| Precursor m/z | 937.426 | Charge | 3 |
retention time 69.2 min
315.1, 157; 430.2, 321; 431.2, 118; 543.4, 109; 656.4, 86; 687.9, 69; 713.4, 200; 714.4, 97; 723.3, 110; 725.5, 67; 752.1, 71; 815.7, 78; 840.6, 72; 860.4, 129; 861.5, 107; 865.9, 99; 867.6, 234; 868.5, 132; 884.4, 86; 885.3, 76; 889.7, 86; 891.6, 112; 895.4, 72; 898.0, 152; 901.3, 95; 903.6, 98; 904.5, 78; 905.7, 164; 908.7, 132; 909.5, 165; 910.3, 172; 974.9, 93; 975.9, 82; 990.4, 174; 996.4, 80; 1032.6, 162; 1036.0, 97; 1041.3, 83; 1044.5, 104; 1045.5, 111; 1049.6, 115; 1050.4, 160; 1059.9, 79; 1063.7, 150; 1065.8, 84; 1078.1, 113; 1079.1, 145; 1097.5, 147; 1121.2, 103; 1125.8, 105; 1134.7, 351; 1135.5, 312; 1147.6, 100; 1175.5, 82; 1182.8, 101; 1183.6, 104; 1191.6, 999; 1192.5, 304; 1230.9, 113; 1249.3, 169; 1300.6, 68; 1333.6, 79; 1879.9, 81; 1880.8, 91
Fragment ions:
- y3, 315.1
- y4, 430.2
- y4 M+1, 431.2
- y5, 543.4
- y6, 656.4
- y7, 713.4
- y7 M+1, 714.4
- b8-H2O or b15-H2O++, 723.3
- b16-H2O++, 752.1
- y8, 860.4
- b10-NH3, 909.5
- b11-NH3, 996.4
- y20++, 1036.0
- y10, 1044.5
- b21++, 1049.6
- b22++, 1078.1
- b12-NH3, 1097.5
- b23++, 1134.7
- y11, 1175.5
- b14, 1300.6
- y26++, 1333.6
- b19, 1879.9
- b19 M+1, 1880.8
Peptide call: SGTGSFGFNASTGEYGDMIAM[Oxidation]GILDPAK (90%)
Modifications: oxidation on M21; Share of listed intensity explained: 33%; Cleavages seen: 12 of 27; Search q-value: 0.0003; Residues whose order the peaks leave open: S1-G2, T3-F8, N9-E14, Y15-D17, P26-K28

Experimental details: Peptides were produced with trypsin as the protease. MS/MS acquired on LTQ Orbitrap XL ETD. Fragment m/z values are accurate only to about 0.5.